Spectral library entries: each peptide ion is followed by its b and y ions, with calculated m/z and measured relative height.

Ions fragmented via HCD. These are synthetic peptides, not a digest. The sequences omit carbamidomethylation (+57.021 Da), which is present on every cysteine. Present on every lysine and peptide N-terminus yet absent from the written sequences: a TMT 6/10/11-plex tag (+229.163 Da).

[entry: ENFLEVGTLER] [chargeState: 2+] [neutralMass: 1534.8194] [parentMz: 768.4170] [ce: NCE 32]
| Mass | RelativeIntensity | ion |
| :-: | :-: | :-: |
| 175.119 | 8501 | y1 |
| 304.162 | 600 | y2 |
| 359.213 | 4700 | b1 |
| 417.246 | 500 | y3 |
| 473.256 | 2800 | b2 |
| 518.293 | 400 | y4 |
| 575.315 | 2100 | y5 |
| 620.324 | 3601 | b3 |
| 674.383 | 6201 | y6 |
| 733.408 | 3501 | b4 |
| 803.426 | 2300 | y7 |
| 862.451 | 10000 | b5 |
| 916.510 | 2600 | y8 |
| 961.519 | 3899 | b6 |
| 1018.541 | 2100 | b7 |
| 1063.578 | 1899 | y9 |
| 1119.588 | 2800 | b8 |
| 1177.621 | 5000 | y10 |
| 1232.672 | 900 | b9 |
| 1361.715 | 3799 | b10 |

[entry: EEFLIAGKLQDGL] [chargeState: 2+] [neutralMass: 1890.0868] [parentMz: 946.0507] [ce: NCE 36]
| Mass | RelativeIntensity | ion |
| :-: | :-: | :-: |
| 189.123 | 100 | y2 |
| 359.213 | 6401 | b1 |
| 432.209 | 200 | y4 |
| 488.255 | 9102 | b2 |
| 545.293 | 100 | y5 |
| 635.324 | 8501 | b3 |
| 673.908 | 5298 | b8 2+ |
| 730.450 | 2600 | b9 2+ |
| 748.408 | 10000 | b4 |
| 794.479 | 2400 | b10 2+ |
| 851.993 | 10000 | b11 2+ |
| 861.492 | 5601 | b5 |
| 880.503 | 1000 | b12 2+ |
| 902.551 | 800 | y6 |
| 932.529 | 2900 | b6 |
| 959.572 | 3101 | y7 |
| 989.551 | 900 | b7 |
| 1030.609 | 4199 | y8 |
| 1143.693 | 2000 | y9 |
| 1256.778 | 900 | y10 |
| 1346.808 | 200 | b8 |
| 1403.846 | 600 | y11 |
| 1532.889 | 400 | y12 |

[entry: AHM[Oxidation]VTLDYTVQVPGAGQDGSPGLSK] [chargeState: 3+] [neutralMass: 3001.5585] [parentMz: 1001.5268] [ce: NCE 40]
| Mass | RelativeIntensity | ion |
| :-: | :-: | :-: |
| 219.637 | 800 | b2 2+ |
| 293.154 | 5000 | b3 2+ |
| 301.207 | 3000 | b1 |
| 342.689 | 3201 | b4 2+ |
| 365.737 | 300 | y5 2+ |
| 376.276 | 4600 | y1 |
| 393.212 | 4099 | b5 2+ |
| 438.266 | 5498 | b2 |
| 449.755 | 800 | b6 2+ |
| 463.308 | 4800 | y2 |
| 507.268 | 8701 | b7 2+ |
| 576.392 | 800 | y3 |
| 585.302 | 2700 | b3 |
| 588.800 | 600 | b8 2+ |
| 633.413 | 1500 | y4 |
| 639.323 | 500 | b9 2+ |
| 684.370 | 1700 | b4 |
| 730.466 | 10000 | y5 |
| 785.418 | 1600 | b5 |
| 817.498 | 1400 | y6 |
| 874.520 | 3799 | y7 |
| 898.502 | 800 | b6 |
| 989.547 | 1100 | y8 |
| 1013.529 | 2700 | b7 |
| 1174.627 | 700 | y10 |
| 1176.592 | 900 | b8 |
| 1277.640 | 500 | b9 |
| 1399.738 | 1200 | y13 |

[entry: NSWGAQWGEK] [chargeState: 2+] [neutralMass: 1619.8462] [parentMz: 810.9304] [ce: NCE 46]
| Mass | RelativeIntensity | ion |
| :-: | :-: | :-: |
| 344.213 | 10000 | b1 |
| 376.276 | 4399 | y1 |
| 431.245 | 7402 | b2 |
| 505.318 | 1000 | y2 |
| 562.340 | 2700 | y3 |
| 617.324 | 2500 | b3 |
| 674.346 | 4700 | b4 |
| 745.383 | 2100 | b5 |
| 748.419 | 1100 | y4 |
| 873.442 | 1000 | b6 |

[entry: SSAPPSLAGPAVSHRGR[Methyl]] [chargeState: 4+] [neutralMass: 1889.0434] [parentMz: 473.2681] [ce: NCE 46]
| Mass | RelativeIntensity | ion |
| :-: | :-: | :-: |
| 189.135 | 900 | y1 |
| 246.156 | 300 | y2 |
| 270.162 | 200 | y4 2+ |
| 298.507 | 100 | y8 3+ |
| 313.678 | 200 | y5 2+ |
| 317.202 | 1400 | b1 |
| 363.212 | 200 | y6 2+ |
| 398.730 | 400 | y7 2+ |
| 404.234 | 5298 | b2 |
| 475.271 | 10000 | b3 |
| 475.768 | 1000 | y9 2+ |
| 511.286 | 1000 | y10 2+ |
| 567.828 | 300 | y11 2+ |
| 572.324 | 400 | b4 |
| 611.344 | 400 | y12 2+ |
| 626.348 | 400 | y5 |
| 659.871 | 100 | y13 2+ |
| 669.377 | 100 | b5 |
| 708.397 | 500 | y14 2+ |
| 725.417 | 100 | y6 |
| 756.409 | 400 | b6 |
| 851.465 | 200 | b16 2+ |
| 893.506 | 100 | y8 |

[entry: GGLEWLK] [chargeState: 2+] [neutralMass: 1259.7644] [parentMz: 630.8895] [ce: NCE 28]
| Mass | RelativeIntensity | ion |
| :-: | :-: | :-: |
| 287.192 | 2000 | b1 |
| 344.213 | 1700 | b2 |
| 376.276 | 10000 | y1 |
| 457.297 | 3101 | b3 |
| 489.360 | 4500 | y2 |
| 586.340 | 9302 | b4 |
| 675.439 | 6401 | y3 |
| 772.419 | 3401 | b5 |
| 804.482 | 2500 | y4 |
| 885.503 | 3101 | b6 |
| 974.587 | 1000 | y6 |

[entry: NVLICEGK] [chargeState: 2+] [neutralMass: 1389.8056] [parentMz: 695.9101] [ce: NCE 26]
| Mass | RelativeIntensity | ion |
| :-: | :-: | :-: |
| 344.213 | 3301 | b1 |
| 376.276 | 600 | y1 |
| 433.297 | 5098 | y2 |
| 443.282 | 6499 | b2 |
| 556.366 | 7700 | b3 |
| 562.340 | 700 | y3 |
| 669.450 | 7002 | b4 |
| 722.370 | 10000 | y4 |
| 829.480 | 600 | b5 |
| 835.455 | 7900 | y5 |
| 948.539 | 7798 | y6 |
| 958.523 | 4700 | b6 |
| 1015.544 | 700 | b7 |
| 1047.607 | 3201 | y7 |

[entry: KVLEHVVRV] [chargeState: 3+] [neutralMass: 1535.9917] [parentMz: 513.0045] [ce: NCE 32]
| Mass | RelativeIntensity | ion |
| :-: | :-: | :-: |
| 118.086 | 1122 | y1 |
| 294.218 | 3469 | b1 2+ |
| 305.195 | 1224 | y5 2+ |
| 343.752 | 4185 | b2 2+ |
| 400.294 | 5205 | b3 2+ |
| 464.815 | 8267 | b4 2+ |
| 472.324 | 1327 | y4 |
| 533.345 | 10000 | b5 2+ |
| 582.879 | 5508 | b6 2+ |
| 609.383 | 4387 | y5 |
| 632.413 | 3264 | b7 2+ |
| 738.426 | 2754 | y6 |
| 851.510 | 1837 | y7 |
| 950.578 | 1837 | y8 |

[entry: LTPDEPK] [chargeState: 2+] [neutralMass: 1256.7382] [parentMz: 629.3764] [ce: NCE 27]
| Mass | RelativeIntensity | ion |
| :-: | :-: | :-: |
| 343.254 | 6499 | b1 |
| 376.276 | 1500 | y1 |
| 444.302 | 10000 | b2 |
| 458.253 | 700 | y6 2+ |
| 473.328 | 8398 | y2 |
| 602.371 | 9800 | y3 |
| 656.382 | 9800 | b4 |
| 717.398 | 600 | y4 |
| 785.424 | 4700 | b5 |
| 814.451 | 7998 | y5 |
| 915.498 | 3701 | y6 |